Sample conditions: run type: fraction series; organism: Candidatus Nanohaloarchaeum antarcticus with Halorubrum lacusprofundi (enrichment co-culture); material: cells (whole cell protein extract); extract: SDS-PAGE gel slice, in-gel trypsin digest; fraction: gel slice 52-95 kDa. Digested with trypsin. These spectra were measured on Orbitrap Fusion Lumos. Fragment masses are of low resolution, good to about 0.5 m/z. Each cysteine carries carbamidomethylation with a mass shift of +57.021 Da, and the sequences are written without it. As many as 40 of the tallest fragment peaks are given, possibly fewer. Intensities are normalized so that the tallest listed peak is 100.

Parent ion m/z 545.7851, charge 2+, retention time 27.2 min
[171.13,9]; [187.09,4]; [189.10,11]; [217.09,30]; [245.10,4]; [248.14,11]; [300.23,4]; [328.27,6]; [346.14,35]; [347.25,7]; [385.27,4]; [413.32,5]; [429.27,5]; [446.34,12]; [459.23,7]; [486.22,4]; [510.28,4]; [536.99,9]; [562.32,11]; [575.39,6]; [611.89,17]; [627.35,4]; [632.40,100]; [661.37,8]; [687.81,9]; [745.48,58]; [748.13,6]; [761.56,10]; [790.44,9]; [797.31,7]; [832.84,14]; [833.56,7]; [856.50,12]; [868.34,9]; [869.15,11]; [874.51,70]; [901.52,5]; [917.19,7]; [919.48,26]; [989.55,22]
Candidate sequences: {"TDELGEVVTK": "99%"}
Modifications: none
Molecular formula: C46H79N11O19
Monoisotopic mass: 1089.5554 Da
Error: +0.3 ppm
Matched intensity: 67%
Backbone bonds with an ion: 8 of 9
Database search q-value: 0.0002
Order not shown by the fragments: T9-K10
Marked peaks:
a2	189.10
b2	217.09
y2	248.14
b3-H2O	328.27
b3	346.14
y3	347.25
y4-NH3	429.27
y4	446.34
b4	459.23
p-H2O^2+	536.99
y5	575.39
b6-H2O	627.35
y6	632.40
y7	745.48
y8-H2O	856.50
y8	874.51
y9	989.55